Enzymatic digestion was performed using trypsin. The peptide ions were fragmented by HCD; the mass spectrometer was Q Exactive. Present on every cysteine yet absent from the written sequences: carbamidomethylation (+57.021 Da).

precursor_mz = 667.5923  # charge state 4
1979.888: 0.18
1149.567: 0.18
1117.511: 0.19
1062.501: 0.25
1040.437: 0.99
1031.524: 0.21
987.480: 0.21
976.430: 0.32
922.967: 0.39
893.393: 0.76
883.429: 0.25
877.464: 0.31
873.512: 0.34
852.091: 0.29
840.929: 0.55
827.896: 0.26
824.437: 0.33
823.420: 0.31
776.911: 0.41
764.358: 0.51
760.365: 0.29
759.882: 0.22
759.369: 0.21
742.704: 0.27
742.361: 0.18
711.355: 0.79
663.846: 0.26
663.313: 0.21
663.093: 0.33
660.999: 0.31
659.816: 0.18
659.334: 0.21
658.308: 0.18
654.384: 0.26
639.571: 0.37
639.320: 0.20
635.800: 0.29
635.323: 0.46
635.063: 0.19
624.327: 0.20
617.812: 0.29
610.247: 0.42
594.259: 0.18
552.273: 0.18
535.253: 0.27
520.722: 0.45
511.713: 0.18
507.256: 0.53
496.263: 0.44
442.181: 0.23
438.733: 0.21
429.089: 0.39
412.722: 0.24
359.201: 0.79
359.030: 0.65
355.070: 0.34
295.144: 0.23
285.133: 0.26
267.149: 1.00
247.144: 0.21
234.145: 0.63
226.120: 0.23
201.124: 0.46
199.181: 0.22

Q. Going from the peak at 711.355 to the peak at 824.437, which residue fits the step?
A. With a residue mass of 113.084, leucine or isoleucine (L/I) matches the gap of 113.082.

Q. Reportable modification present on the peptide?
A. No, nothing to report.

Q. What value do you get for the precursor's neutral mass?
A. Using (m/z − 1.00728) × 4, the mass is 2666.340 Da.

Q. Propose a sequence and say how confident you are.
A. ISNKSELQIHSSVQEYISQHPSR, very strong

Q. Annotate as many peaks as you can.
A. y6 (711.36), y3 (359.20), b15^2+ (840.93), b2 (201.12), y4 (496.26), y22^4+ isotope (639.57), prec-18^4+ (663.09), y7 (824.44), y22^3+ (852.09), y14^2+ (827.90), y7^2+ (412.72), y13^2+ (759.37), b6 (659.33), y22^4+ (639.32), y5 (624.33), y19^3+ (742.36), y14^3+ (552.27)